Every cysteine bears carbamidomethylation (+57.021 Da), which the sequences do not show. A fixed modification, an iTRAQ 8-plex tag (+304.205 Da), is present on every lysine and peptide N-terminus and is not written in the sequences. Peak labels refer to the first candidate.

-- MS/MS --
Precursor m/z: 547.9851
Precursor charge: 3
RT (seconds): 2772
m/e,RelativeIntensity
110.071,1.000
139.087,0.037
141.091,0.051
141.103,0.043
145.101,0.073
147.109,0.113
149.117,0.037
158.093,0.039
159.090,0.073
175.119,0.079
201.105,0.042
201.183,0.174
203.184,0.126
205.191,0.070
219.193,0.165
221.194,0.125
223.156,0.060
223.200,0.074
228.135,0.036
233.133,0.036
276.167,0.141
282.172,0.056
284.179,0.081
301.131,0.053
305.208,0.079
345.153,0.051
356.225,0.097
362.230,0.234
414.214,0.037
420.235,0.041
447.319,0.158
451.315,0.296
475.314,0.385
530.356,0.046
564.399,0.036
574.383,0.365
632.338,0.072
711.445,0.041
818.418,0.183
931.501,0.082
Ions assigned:
- 110.071: immonium H
- 158.093: y1-17
- 159.090: immonium W
- 175.119: y1
- 228.135: internal-NL
- 276.167: y2
- 301.131: internal-WN
- 356.225: b4^2+
- 362.230: b1
- 414.214: internal-IWN
- 447.319: a2
- 475.314: b2
- 574.383: b3
- 632.338: y5
- 711.445: b4
- 818.418: y6
- 931.501: y7
Rank 1: GLVHIWNLETR 99%
Mods: only the fixed ones | Molecular formula: C68[13C]7H120N21[15N]O19 | Theoretical neutral mass: 1640.9305 Da | Precursor mass error: +1.8 ppm | Explained intensity: 62% | Cleavages seen: 8 of 10 | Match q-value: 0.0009 | Protein match: G protein subunit beta 1 like (GNB1L, A0A8C2S348) | Protein's organism: Capra hircus | Neutral mass: 1640.933 Da | Stretches of unproven order: N7-E9

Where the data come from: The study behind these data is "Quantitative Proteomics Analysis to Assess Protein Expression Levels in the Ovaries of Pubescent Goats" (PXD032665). The sample was prepared from Capra hircus. Digest: trypsin. Instrument for these spectra: Q Exactive HF.